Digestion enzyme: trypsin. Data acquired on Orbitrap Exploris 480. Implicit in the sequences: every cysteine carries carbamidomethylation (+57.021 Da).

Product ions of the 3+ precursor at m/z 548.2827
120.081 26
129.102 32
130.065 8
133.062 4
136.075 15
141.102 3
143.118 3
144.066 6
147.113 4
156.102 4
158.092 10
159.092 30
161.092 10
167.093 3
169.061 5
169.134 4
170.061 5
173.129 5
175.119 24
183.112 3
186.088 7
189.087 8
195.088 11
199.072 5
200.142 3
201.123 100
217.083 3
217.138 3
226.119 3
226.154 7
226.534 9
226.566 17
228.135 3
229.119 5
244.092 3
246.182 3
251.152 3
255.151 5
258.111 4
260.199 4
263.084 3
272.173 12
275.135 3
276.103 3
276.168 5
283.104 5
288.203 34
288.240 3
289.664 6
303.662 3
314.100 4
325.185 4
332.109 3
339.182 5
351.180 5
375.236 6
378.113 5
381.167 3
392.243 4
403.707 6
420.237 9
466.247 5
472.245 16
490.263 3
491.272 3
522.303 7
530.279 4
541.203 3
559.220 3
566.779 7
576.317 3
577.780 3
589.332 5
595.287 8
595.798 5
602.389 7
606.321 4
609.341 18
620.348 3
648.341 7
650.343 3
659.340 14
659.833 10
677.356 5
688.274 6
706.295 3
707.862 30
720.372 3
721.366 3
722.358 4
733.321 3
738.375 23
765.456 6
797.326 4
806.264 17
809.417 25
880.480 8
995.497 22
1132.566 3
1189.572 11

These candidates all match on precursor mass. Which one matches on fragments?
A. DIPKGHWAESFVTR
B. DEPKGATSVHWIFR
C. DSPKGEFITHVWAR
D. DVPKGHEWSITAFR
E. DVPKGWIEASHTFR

DIPKGHWAESFVTR, choice A. Count of matched b and y ions: 16 for A, 1 for B, 1 for C, 2 for D and 1 for E.

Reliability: 99%
Explained peaks: 175.119 y1 | 276.168 y2 | 375.236 y3 | 522.303 y4 | 609.341 y5 | 738.375 y6 | 809.417 y7 | 995.497 y8 | 1132.566 y9 | 566.779 y9(2+) | 1189.572 y10 | 595.287 y10(2+) | 659.340 y11(2+) | 707.862 y12(2+) | 472.245 y12(3+) | 229.119 b2 | 648.341 b6 | 158.092 y1-17 | 720.372 y6-18 | 650.343 y11-18(2+) | 201.123 a2 | 620.348 a6 | 167.093 GH-28 internal | 189.087 ES-28 internal | 195.088 GH internal | 199.072 ES-18 internal | 217.083 ES internal | 226.154 PK internal | 381.167 GHW internal | 420.237 PKGH internal | 677.356 PKGHWA internal | 120.081 immonium F | 159.092 immonium W